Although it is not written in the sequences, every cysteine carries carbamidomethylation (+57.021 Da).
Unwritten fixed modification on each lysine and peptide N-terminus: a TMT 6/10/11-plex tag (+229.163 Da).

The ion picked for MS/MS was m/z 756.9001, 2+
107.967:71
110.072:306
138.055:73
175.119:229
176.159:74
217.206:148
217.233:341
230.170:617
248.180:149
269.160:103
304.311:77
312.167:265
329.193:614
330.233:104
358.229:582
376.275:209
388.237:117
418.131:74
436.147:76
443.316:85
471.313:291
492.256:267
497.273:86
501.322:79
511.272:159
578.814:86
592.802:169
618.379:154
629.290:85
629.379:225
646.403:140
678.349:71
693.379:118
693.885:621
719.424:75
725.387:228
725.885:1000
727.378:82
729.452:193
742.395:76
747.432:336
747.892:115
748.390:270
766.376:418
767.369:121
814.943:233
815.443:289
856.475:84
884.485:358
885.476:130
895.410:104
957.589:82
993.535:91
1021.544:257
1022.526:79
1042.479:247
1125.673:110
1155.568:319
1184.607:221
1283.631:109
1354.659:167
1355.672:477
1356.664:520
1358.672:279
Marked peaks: 175.119 [y1] | 329.193 [y3] | 492.256 [y4] | 766.376 [y6] | 895.410 [y7] | 1042.479 [y8] | 1155.568 [y9] | 358.229 [b1] | 471.313 [b2] | 618.379 [b3] | 747.432 [b4] | 884.485 [b5] | 1021.544 [b6] | 511.272 [b6++] | 1184.607 [b7] | 592.802 [b7++] | 312.167 [y3-NH3] | 330.233 [a1] | 443.316 [a2] | 719.424 [a4] | 747.892 [p-H2O++] | 748.390 [p-NH3++] | 110.072 [H immonium] | 230.170 [tag ion]
Interpretation: QIFEHHYPGR, probability 99%
Modifications: only the fixed ones; Molecular formula: C67[13C]4H102N19[15N]O17; Monoisotopic mass: 1511.7836 Da; Precursor mass error: +1.3 ppm; Intensity explained: 47%; Bonds covered: 8 of 9; Source protein: Asparagine synthetase [glutamine-hydrolyzing] (Asns, P49088)

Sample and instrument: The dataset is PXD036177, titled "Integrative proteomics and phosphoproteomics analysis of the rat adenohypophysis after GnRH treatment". Source species: Rattus norvegicus. Sample conditions: material: adenohypophysis; multiplexed conditions: negative control and GnRH (gonadorelin) treated. Peptides were generated by digestion with trypsin. Peptides were fragmented with HCD and the spectra were recorded on Q Exactive HF.